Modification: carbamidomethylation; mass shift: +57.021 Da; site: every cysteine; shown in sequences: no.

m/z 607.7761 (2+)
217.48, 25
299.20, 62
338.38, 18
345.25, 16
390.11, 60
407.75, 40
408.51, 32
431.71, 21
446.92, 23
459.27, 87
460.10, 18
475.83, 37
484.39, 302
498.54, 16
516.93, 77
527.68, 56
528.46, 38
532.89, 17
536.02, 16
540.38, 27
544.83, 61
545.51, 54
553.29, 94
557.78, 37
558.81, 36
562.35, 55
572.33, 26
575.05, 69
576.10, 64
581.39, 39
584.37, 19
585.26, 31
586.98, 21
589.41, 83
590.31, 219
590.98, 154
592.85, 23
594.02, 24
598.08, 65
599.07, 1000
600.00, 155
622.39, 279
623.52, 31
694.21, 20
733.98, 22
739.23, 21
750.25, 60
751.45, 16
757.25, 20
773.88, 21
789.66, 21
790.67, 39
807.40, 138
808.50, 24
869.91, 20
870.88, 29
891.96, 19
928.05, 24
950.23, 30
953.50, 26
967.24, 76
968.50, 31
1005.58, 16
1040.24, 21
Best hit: CSCGKYNGIR - 99%
Mods: only the fixed ones
Formula: C48H79N17O16S2
Share of listed intensity explained: 51%
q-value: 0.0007
Order not shown by the fragments: C1-S2, N7-I9
Peak identities: 459.27 [y4]; 622.39 [y5 +Y]; 750.25 [y6 +K]; 807.40 [y7 +G]; 967.24 [y8 +C]; 484.39 [y8 2+]; 1040.24 [b9]; 390.11 [b3-H2O]; 446.92 [b4-H2O]; 575.05 [b5-H2O]; 739.23 [b6-NH3]; 599.07 [prec-H2O 2+]; 460.10 [y4 iso1]; 623.52 [y5 iso1]; 751.45 [y6 iso1]; 808.50 [y7 iso1]

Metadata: Sample source (organism): Trichococcus patagoniensis. Conditions of this sample: strain: DSM 18806T; material: cells; treatment: growth at 30 °C; extract: French press lysate, in-gel tryptic digest; fraction: gel slice d. Proteolysis was carried out with trypsin. Fragment spectra were generated by CID and measured on LTQ Orbitrap. MS2 resolution: low (0.5 m/z tolerance).